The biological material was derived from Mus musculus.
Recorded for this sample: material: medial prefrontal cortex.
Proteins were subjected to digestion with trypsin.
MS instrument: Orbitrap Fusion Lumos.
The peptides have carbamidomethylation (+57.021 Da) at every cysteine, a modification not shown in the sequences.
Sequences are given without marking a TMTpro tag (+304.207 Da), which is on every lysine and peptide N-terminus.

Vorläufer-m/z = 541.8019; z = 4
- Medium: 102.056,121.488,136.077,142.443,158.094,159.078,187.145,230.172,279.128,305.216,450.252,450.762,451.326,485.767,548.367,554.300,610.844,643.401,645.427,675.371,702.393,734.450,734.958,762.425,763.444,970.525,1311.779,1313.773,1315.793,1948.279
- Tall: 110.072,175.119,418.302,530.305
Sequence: LQSEHAHLEATINQLR
ID confidence: very strong
PTMs: only the fixed ones
Explained intensity: 61%
Backbone bonds with an ion: 10 of 15
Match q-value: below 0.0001
Protein match: Early endosome antigen 1 (Eea1, Q8BL66)
Protein's organism: Mus musculus
Peak annotations: immonium E 102.056, immonium H 110.072, y1-NH3 158.094, y1 175.119, whole tag 305.216, b1 418.302, b5++ 450.252, b6++ 485.767, y4 530.305, b7++ 554.300, b8++ 610.844, y5 643.401, b9++ 675.371, b4 762.425, b6 970.525